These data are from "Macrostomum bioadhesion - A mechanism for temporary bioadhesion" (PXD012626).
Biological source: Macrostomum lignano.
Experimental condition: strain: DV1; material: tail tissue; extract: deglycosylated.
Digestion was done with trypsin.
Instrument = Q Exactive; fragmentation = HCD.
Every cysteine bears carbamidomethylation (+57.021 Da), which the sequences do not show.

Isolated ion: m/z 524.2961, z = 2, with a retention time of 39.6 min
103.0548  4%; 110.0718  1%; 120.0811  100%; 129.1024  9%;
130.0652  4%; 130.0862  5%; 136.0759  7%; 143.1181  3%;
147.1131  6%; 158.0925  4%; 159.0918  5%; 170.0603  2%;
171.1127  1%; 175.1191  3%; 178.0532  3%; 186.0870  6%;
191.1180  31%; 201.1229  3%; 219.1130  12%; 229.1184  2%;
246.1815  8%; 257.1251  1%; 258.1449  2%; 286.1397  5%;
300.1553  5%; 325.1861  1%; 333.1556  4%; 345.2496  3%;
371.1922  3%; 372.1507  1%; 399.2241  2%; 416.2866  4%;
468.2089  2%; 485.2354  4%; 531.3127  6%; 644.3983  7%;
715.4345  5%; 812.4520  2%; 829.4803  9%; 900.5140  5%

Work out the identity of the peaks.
{"y1": 147.1131, "y2": 246.1815, "y3": 345.2496, "y4": 416.2866, "y5": 531.3127, "y6": 644.3983, "y7": 715.4345, "y8": 829.4803, "y9": 900.5140, "b2": 219.1130, "b3": 333.1556, "y1-H2O": 129.1024, "y1-NH3": 130.0862, "y8-NH3": 812.4520, "a2": 191.1180, "internal AV-CO": 143.1181, "internal AN-CO": 158.0925, "internal AV": 171.1127, "internal AN": 186.0870, "internal LD-CO": 201.1229, "internal LD": 229.1184, "internal ANA": 257.1251, "internal DAV": 286.1397, "internal ALD": 300.1553, "internal ALDA": 371.1922, "internal LDAV": 399.2241, "imm(F)": 120.0811}

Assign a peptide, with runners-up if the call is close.
FANALDAVVK (99%)

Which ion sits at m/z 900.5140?
m/z 900.5140 represents y9, namely the last 9 residues (ANALDAVVK), charge 1+.

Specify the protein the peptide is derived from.
Uncharacterized protein (BOX15_Mlig007856g2, A0A267DYR8), residues 443 to 452; the same sequence is also encoded elsewhere (other genes: 2).